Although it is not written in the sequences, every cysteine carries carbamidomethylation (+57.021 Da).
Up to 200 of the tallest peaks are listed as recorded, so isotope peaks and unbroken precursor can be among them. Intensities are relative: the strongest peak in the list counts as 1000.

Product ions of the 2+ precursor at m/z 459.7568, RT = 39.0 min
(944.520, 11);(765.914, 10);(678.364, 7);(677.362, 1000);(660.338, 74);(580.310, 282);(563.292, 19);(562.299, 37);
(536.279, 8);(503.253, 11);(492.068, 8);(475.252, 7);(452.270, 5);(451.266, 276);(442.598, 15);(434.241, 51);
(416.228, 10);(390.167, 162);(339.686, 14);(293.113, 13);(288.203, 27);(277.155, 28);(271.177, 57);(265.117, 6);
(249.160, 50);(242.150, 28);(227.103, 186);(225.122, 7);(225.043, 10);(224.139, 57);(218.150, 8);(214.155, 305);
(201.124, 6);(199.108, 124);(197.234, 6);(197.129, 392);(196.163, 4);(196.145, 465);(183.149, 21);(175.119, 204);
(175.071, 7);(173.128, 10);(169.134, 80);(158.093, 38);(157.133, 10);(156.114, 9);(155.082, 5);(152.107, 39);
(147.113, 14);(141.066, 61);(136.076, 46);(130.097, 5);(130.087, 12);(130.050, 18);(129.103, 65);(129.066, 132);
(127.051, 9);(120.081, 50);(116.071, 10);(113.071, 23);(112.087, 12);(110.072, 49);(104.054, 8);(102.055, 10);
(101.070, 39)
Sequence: QLPEYIR
Confidence: near certain
Modifications: none
Molecular formula: C42H67N11O12
Monoisotopic mass: 917.4971 Da
Error: +2.2 ppm
Matched intensity: 66%
Bond coverage: 5 of 6
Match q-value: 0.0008
Peaks accounted for:
mz,ion
101.070,a1
102.055,immonium E
112.087,immonium R-NH3
136.076,immonium Y
158.093,y1-NH3
175.119,y1
199.108,internal-PE-CO
214.155,a2
224.139,b2-H2O
225.122,b2-NH3
227.103,internal-PE
242.150,b2
249.160,internal-YI-CO
265.117,internal-EY-CO
271.177,y2-NH3
277.155,internal-YI
288.203,y2
293.113,internal-EY
390.167,internal-PEY
434.241,y3-NH3
451.266,y3
452.270,y3 M+1
503.253,internal-LPEY
562.299,y4-H2O
580.310,y4
660.338,y5-NH3
677.362,y5
678.364,y5 M+1

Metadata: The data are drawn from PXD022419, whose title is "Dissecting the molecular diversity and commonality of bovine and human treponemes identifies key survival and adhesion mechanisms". Conditions of this sample: material: cell pellet. Protease: trypsin. The spectra were recorded on Q Exactive.